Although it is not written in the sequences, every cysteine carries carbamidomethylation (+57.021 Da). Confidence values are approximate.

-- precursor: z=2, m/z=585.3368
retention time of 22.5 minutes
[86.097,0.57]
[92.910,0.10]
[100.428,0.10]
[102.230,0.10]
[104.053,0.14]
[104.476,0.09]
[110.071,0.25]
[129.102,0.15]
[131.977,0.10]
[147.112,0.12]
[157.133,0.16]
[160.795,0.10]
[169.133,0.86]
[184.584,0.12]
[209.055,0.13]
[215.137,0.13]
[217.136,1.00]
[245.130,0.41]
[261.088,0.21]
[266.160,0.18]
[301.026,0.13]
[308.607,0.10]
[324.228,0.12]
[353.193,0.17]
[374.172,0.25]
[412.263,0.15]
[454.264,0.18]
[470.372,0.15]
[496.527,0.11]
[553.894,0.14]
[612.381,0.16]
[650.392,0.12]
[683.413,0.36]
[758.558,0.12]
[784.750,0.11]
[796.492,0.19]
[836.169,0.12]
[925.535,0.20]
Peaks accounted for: 147.112 is y1, 412.263 is y3, 612.381 is y5, 683.413 is y6, 796.492 is y7, 925.535 is y8, 245.130 is b2, 374.172 is b3, 129.102 is y1-H2O, 454.264 is y8-H2O 2+, 217.136 is a2, 261.088 is int(ME), 266.160 is int(HK), 353.193 is int(SHK), 86.097 is immonium L/I, 104.053 is immonium M, 110.071 is immonium H
Sequence: LMEIALSHKK
ID confidence: very strong, 99%
Also possible: none
Molecular formula: C52H92N14O14S
Calculated monoisotopic mass: 1168.6638 Da
Precursor mass error: -4.1 ppm
Measured neutral mass: 1168.659 Da
Order taken from the database: L1-M2, L6-S7, H8-K9

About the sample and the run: organism=Nitrospira moscoviensis. Conditions of this sample: run type: fraction series; strain: M-1; genome: NZ_CP011801.1; material: cells; medium: NOB mineral salts medium with nitrite; setting: membrane bioreactor, steady state; extract: soluble protein fraction, high pH reversed-phase fractionated; fraction: high pH fraction 6. Digestion enzyme: trypsin. Spectrometer: Q Exactive.